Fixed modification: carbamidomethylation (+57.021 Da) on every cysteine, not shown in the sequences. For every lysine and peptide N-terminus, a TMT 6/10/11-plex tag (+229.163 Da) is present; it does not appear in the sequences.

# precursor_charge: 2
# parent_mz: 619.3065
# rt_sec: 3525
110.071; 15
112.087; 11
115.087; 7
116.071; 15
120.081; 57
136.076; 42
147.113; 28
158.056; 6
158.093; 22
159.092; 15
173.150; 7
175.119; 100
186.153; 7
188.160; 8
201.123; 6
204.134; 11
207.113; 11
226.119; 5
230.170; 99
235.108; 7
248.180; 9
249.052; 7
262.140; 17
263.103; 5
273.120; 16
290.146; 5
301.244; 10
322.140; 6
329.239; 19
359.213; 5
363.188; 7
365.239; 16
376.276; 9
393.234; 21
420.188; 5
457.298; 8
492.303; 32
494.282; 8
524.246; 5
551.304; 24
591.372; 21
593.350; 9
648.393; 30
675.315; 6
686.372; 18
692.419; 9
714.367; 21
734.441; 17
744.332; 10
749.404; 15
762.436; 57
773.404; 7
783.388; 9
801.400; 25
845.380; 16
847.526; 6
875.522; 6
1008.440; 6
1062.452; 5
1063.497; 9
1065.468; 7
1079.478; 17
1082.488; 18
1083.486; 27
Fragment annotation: 175.12: y1 +R; 290.15: y2 +D; 524.25: y4 +SF; 744.33: y6 +GY; 845.38: y7 +T; 393.23: b1 +Y; 494.28: b2 +T; 551.30: b3 +G; 714.37: b4 +Y; 801.40: b5 +S; 1063.50: b7 +FD; 158.09: y1-NH3; 273.12: y2-NH3; 420.19: y3-NH3; 783.39: b5-H2O; 365.24: a1; 686.37: a4; 773.40: a5; 322.14: internal-TGY; 112.09: Imm-R-NH3; 120.08: Imm-F; 136.08: Imm-Y; 230.17: intact tag
Call: YTGYSFDR
How sure: 99%
PTMs: only the fixed ones
Formula: C54[13C]4H81N12[15N]O17
Error: +0.5 ppm

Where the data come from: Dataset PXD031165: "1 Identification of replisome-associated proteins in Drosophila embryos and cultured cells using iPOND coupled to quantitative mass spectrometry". The sample originates from Drosophila melanogaster. Conditions of this sample: extract: iPOND streptavidin pull-down of EdU-labelled nascent chromatin; multiplexed conditions: EdU pulse and thymidine chase replicates. Digested with trypsin. The spectra were recorded with HCD fragmentation.